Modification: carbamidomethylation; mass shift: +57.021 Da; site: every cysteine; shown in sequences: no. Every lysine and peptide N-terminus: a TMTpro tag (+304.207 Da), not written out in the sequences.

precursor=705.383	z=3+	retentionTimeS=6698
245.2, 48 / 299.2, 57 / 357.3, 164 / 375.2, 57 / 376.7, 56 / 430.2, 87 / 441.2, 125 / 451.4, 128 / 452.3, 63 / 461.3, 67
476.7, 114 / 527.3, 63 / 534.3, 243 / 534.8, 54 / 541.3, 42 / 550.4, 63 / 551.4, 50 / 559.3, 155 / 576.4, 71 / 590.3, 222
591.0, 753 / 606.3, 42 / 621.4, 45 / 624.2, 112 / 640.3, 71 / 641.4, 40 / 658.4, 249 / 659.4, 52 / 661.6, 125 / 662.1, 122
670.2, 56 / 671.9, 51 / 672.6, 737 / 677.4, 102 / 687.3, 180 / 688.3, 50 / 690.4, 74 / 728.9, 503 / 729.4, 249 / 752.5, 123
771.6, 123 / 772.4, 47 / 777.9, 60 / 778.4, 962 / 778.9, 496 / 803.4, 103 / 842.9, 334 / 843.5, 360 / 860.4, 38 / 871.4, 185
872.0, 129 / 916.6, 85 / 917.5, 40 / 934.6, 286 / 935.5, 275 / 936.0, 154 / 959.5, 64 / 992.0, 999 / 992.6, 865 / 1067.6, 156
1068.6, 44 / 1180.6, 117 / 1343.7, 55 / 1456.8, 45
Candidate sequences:
1) FNSVEADIYLVEGQLL 90%
PTMs: only the fixed ones
Formula: C91[13C]7H153N19[15N]2O30
Calculated mass: 2113.1268 Da
Source protein: Altered inheritance of mitochondria protein 6 (KY5_0770c, A0A291Q2Q2)
Species: Streptomyces formicae
Neutral mass: 2113.127 Da
Cleavage: one end was not made by the enzyme
Explained peaks: 245.2: y2 | 430.2: y4 | 476.7: b6^2 | 534.3: b7^2 | 541.3: y5-H2O | 559.3: y5 | 591.0: b8^2 | 640.3: y6-H2O | 658.4: y6 | 659.4: y6 iso1 | 672.6: b9^2 | 728.9: b10^2 | 752.5: b4 | 771.6: y7 | 772.4: y7 iso1 | 778.4: b11^2 | 842.9: b12^2 | 871.4: b13^2 | 916.6: y8-H2O | 917.5: y8-H2O iso1 | 934.6: y8 | 992.0: b15^2 | 1067.6: b7 | 1068.6: b7 iso1 | 1180.6: b8 | 1343.7: b9 | 1456.8: b10

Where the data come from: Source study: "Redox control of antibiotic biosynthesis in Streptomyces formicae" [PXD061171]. Sample species: Streptomyces formicae. The sample: material: whole-cell biomass; medium: SFM agar; time: 5 days growth. The sample was digested using trypsin. Data were collected with CID fragmentation on Orbitrap Eclipse. Expect fragment mass errors of up to 0.5 m/z.